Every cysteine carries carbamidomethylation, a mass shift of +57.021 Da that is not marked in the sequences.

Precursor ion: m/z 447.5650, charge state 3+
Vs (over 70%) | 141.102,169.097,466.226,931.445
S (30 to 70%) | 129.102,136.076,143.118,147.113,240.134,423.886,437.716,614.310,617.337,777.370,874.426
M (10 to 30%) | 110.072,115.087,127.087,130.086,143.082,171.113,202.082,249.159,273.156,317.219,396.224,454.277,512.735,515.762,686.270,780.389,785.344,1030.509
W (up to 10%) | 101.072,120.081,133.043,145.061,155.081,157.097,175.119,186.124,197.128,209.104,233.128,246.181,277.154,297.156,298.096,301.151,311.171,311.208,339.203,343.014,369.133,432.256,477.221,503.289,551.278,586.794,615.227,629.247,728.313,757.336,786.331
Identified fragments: 147.113 = y1, 246.181 = y2, 317.219 = y3, 454.277 = y4, 614.310 = y5, 777.370 = y6, 874.426 = y7, 437.716 = y7++, 931.445 = y8, 466.226 = y8++, 1030.509 = y9, 515.762 = y9++, 551.278 = y10++, 586.794 = y11++, 423.886 = y12+++, 169.097 = b2, 240.134 = b3, 311.171 = b4, 512.735 = b10++, 129.102 = y1-H2O, 130.086 = y1-NH3, 141.102 = a2, 115.087 = int(AA-CO), 127.087 = int(GP-CO), 143.082 = int(AA), 143.118 = int(AV-CO), 155.081 = int(GP), 157.097 = int(VG), 171.113 = int(AV), 209.104 = int(HA), 298.096 = int(CH), 339.203 = int(PAAV), 369.133 = int(CHA), 396.224 = int(PAAVG), 629.247 = int(PYCHA), 110.072 = Imm-H, 133.043 = Imm-C(cam), 136.076 = Imm-Y
Leading candidate: APAAVGPYCHAVK
Confidence in the match: 0.99
PTMs: only the fixed ones; Chemical formula: C60H93N17O16S; Theoretical neutral mass: 1339.6707 Da; Precursor error: +1.8 ppm; Backbone bonds with an ion: 12 of 12; Observed mass: 1339.673 Da

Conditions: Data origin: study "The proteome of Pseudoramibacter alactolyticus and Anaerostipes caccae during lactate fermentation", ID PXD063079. Species in the dataset: Anaerostipes caccae and Pseudoramibacter alactolyticus. Sample conditions: material: cells; time: mid-exponential phase. Proteins were proteolysed with trypsin. MS2 spectra: HCD, acquired on Q Exactive.